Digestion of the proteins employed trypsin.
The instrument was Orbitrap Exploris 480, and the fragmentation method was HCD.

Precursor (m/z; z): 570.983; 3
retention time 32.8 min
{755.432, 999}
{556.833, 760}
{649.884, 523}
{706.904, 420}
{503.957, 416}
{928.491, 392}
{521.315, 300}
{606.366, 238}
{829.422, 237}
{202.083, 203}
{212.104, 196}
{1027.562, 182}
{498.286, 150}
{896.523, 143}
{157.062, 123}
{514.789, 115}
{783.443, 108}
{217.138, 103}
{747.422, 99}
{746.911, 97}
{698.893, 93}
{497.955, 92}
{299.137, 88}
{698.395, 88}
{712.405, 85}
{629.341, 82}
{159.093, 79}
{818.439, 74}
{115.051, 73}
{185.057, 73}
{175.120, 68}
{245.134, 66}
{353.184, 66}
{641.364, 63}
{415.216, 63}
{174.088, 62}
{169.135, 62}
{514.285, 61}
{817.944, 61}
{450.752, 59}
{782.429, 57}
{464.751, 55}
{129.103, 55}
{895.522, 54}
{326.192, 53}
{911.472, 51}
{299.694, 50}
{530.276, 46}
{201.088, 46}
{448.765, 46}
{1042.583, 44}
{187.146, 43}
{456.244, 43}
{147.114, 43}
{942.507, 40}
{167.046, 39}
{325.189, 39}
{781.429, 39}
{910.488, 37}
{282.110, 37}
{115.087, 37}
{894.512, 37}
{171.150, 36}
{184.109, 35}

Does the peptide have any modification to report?
No, none to report.

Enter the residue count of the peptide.
A total of 17 residues.

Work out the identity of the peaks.
175.120 y1 | 521.315 y10++ | 556.833 y11++ | 606.366 y12++ | 649.884 y13++ | 706.904 y14++ | 755.432 y15++ | 503.957 y15+++ | 202.083 b2 | 299.137 b3 | 698.395 y14-NH3++ | 185.057 b2-NH3 | 282.110 b3-NH3 | 174.088 a2 | 184.109 int. NP-CO | 212.104 int. NP | 698.893 y14-NH3++ 13C

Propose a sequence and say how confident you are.
SNPNSVAGALAGVLRER
Confidence: almost certain, 99%